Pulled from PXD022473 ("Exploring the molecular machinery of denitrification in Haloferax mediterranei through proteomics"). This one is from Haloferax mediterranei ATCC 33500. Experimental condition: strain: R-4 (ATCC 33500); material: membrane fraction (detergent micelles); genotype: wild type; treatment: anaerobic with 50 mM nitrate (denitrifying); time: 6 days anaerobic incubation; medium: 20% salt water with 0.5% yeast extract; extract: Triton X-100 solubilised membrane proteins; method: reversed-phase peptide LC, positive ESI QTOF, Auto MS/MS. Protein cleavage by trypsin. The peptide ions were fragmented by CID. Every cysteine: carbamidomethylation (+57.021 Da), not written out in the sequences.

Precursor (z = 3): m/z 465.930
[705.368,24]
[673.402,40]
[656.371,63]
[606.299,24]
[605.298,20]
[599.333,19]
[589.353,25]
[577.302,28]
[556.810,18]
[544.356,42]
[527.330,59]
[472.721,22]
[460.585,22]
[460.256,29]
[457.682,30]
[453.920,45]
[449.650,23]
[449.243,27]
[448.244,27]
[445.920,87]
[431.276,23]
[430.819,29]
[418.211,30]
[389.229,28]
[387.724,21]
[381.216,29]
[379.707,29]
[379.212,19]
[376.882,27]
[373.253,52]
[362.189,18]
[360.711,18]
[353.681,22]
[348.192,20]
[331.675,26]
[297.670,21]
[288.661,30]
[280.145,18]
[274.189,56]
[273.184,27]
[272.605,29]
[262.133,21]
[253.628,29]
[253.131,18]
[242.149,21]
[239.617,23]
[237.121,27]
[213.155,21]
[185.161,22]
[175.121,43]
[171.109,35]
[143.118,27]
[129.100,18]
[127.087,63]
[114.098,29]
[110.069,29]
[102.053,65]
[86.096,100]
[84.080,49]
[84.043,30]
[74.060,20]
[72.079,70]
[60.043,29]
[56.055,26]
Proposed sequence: QLHGSVTEK[+43.0058]VVR
Estimated confidence: 90%
Mods: carbamylation on K9; Molecular formula: C59H102N20O19; Source protein: Stress response protein (usp, I3RBA8); Order taken from the database: Q1-L2, G4-S5
Fragment matches: y1 at 175.121, y2 at 274.189, y3 at 373.253, y4 at 544.356, y5 at 673.402, y6++ at 387.724, b2 at 242.149, b3 at 379.212, b5++ at 262.133, b7++ at 362.189, y4-NH3 at 527.330, y5-NH3 at 656.371, b5-H2O++ at 253.131, b6-NH3 at 605.298, b7-H2O at 705.368, b7-NH3++ at 353.681, precursor-NH3+++ at 460.256, imm. S at 60.043, imm. V at 72.079, imm. T at 74.060, imm. E-H2O at 84.043, imm. L/I at 86.096, imm. E at 102.053, imm. H at 110.069